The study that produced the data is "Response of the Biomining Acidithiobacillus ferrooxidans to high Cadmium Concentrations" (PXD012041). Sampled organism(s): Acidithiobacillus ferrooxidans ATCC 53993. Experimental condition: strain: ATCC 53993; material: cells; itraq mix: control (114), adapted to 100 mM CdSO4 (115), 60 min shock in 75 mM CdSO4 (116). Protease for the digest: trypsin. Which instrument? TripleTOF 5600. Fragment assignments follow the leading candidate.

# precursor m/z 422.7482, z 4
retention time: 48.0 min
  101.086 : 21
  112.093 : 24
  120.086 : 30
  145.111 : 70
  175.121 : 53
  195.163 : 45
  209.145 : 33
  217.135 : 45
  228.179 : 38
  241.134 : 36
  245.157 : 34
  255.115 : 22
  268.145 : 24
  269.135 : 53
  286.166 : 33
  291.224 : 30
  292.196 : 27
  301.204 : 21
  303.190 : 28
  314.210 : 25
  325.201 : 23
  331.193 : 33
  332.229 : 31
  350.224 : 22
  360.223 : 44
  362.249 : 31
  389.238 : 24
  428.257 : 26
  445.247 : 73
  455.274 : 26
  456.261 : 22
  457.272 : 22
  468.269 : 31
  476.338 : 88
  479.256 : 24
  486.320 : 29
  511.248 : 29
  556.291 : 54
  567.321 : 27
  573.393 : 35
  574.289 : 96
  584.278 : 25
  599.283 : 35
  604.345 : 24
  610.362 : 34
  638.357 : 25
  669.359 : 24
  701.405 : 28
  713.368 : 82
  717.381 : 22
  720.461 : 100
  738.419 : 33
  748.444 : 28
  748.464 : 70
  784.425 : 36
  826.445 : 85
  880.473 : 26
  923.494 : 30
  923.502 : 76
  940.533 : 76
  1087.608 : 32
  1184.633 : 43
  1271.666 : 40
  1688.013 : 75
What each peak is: 175.121 y1 | 445.247 y4 | 574.289 y5 | 940.533 y8 | 1087.608 y9 | 1184.633 y10 | 1271.666 y11 | 301.204 b3++ | 748.464 b4 | 556.291 y5-H2O | 713.368 y6-NH3 | 826.445 y7-NH3 | 923.502 y8-NH3 | 486.320 b2-H2O | 292.196 b3-H2O++ | 748.444 b11-H2O++ | 476.338 a2 | 573.393 a3 | 720.461 a4 | 567.321 internal-PIREA
Top candidate: (+144.10)-K(+144.10)SPFPIREAAQR (high, 99%)
Chemical formula: C70[13C]6H126N22[15N]2O19
Calculated mass: 1686.9773 Da
Bonds covered: 7 of 11
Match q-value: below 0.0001
From protein: 5-methyltetrahydropteroyltriglutamate--homocysteine methyltransferase (metE, B5ELU7)
Species: Acidithiobacillus ferrooxidans
Residues whose order the peaks leave open: P5-R7, A9-Q11